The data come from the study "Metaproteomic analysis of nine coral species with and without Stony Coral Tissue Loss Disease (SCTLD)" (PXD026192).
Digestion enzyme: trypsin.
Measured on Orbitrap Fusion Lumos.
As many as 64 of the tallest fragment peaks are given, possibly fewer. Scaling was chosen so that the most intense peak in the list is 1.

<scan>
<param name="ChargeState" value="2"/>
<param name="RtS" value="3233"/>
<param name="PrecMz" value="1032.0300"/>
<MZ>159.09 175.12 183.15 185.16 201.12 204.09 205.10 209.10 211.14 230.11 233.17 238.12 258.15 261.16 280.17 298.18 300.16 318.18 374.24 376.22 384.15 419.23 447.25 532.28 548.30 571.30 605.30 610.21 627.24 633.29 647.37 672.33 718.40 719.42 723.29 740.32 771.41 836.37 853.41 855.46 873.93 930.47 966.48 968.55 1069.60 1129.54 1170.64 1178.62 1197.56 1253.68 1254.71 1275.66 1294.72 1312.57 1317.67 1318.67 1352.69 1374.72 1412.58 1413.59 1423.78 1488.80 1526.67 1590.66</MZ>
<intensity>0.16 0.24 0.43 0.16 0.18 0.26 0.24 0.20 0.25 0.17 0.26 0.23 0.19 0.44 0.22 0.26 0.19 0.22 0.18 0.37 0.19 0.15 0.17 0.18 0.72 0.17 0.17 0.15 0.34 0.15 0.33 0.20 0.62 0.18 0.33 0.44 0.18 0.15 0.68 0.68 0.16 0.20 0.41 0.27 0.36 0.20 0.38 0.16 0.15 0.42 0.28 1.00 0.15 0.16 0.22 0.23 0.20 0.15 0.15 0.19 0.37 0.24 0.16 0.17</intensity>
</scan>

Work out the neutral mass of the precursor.
A neutral mass of 2062.045 Da follows from (m/z − 1.00728) × 2.

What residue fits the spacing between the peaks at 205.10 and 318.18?
The step is 113.08; leucine or isoleucine (L/I) has residue mass 113.08 and matches it.

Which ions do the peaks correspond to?
376.22 [y3+], 447.25 [y4+], 548.30 [y5+], 647.37 [y6+], 718.40 [y7+], 855.46 [y8+], 968.55 [y9+], 1069.60 [y10+], 1170.64 [y11+], 1317.67 [y12+], 205.10 [b2+], 318.18 [b3+], 633.29 [b6+], 258.15 [y2-NH3+], 1253.68 [y12-CH4SO+], 1423.78 [y14-CH4SO+], 1352.69 [b13-CH4SO+], 1318.67 [y12+ M+1]

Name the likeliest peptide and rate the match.
#1 FGIEEGLM(+15.99)TTIHAVTATQK (0.99)

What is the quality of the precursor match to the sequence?
The calculated value is m/z 1032.0275, and the resulting error is +2.4 ppm.

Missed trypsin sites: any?
No missed sites.